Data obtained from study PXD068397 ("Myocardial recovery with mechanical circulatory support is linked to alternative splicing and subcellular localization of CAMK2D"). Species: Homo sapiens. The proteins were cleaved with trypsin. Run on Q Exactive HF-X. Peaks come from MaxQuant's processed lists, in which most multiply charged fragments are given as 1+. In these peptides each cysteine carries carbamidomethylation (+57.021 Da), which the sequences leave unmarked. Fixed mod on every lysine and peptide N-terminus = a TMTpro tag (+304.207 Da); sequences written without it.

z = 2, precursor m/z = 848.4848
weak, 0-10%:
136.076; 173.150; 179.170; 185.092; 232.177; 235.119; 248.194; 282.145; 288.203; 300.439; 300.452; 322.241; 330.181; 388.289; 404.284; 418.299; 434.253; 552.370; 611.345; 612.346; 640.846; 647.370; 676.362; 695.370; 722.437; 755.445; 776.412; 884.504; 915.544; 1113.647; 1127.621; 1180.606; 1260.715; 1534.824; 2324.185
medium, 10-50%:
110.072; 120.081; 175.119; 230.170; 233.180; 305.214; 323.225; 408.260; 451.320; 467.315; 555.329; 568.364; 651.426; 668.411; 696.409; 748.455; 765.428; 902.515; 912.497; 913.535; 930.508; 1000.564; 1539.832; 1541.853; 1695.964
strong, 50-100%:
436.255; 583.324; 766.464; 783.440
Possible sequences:
  MFLSFP[Oxidation]TTK (70%)
What each peak is:
766.46	y4
436.26	b1
583.32	b2
783.44	b4
305.21	whole tag
696.41	b3
912.50	b5-H2O
902.52	a5
120.08	immonium F
1695.96	p
913.54	y5
765.43	b4-H2O
930.51	b5
451.32	y1
408.26	a1
668.41	a3
1000.56	y6
555.33	a2
748.46	y4-H2O
1260.72	y8
755.45	a4
552.37	y2
1113.65	y7